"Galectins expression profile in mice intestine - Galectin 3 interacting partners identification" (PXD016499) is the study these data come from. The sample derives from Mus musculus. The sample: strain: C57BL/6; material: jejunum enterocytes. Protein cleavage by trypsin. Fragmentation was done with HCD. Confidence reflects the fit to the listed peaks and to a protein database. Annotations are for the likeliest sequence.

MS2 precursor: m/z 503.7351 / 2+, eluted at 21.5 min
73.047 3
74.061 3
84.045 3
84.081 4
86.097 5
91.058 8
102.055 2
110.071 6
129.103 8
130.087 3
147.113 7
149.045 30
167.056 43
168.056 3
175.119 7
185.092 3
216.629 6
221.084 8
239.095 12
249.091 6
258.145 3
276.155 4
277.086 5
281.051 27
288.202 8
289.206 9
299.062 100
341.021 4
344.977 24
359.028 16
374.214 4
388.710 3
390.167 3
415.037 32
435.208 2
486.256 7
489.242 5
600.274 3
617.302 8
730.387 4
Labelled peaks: 617.30 = y5, 175.12 = y1, 249.09 = a2, 86.10 = imm L/I, 277.09 = b2, 489.24 = y4, 730.39 = y6, 374.21 = y3, 390.17 = b3, 600.27 = y5-NH3, 84.05 = imm E-H2O, 102.06 = imm E
Peptide call: M(ox)ELQDQAR (high)
Chemical formula: C39H67N13O16S | Calculated monoisotopic mass: 1005.4549 Da | Mass error: +0.7 ppm | Share of listed intensity explained: 13% | Cleavages seen: 5 of 7 | Protein: Acyl-CoA dehydrogenase family member 11 (Acad11, Q80XL6) | Position in protein: 766-773 | Taxon: Mus musculus | Precursor neutral mass: 1005.456 Da